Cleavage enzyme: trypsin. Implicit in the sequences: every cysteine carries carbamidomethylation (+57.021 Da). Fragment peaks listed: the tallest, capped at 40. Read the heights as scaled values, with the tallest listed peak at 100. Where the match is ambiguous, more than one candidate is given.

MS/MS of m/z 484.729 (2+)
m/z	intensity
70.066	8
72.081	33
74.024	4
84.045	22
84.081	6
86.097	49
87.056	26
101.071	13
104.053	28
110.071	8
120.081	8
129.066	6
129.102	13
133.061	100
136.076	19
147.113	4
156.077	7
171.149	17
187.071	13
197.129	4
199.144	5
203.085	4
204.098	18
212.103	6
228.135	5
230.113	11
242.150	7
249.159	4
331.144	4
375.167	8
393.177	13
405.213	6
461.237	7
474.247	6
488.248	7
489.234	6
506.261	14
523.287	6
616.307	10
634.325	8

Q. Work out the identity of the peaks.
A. y1 +N = 133.06; y2 +A = 204.10; b2 +QT = 230.11; b3 +Y = 393.18; b4 +I = 506.26; b5 +Q = 634.33; y2-NH3 = 187.07; b2-H2O = 212.10; b3-H2O = 375.17; b4-H2O = 488.25; b4-NH3 = 489.23; b5-H2O = 616.31; a1 = 101.07; int(MA) = 203.09; int(IQ) = 242.15; int(QMA) = 331.14; int(YIQ) = 405.21; imm. Q-NH3 = 84.05; imm. L/I = 86.10; imm. N = 87.06; imm. M = 104.05; imm. Y = 136.08

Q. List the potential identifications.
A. QTYIQMAN [near certain]

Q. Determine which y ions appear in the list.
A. y1 and y2.

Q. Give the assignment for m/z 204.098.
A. m/z 204.098 is assigned as y2, that is, the last 2 residues (AN), charge 1+.

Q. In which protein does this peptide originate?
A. NADPH-flavin oxidoreductase (frxA, Q8VLM6, Helicobacter pylori), residues 141 to 148; it is shared, with other genes numbering 24.

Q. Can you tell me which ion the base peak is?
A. m/z 133.061 = y1; the last residue (N), charge 1+.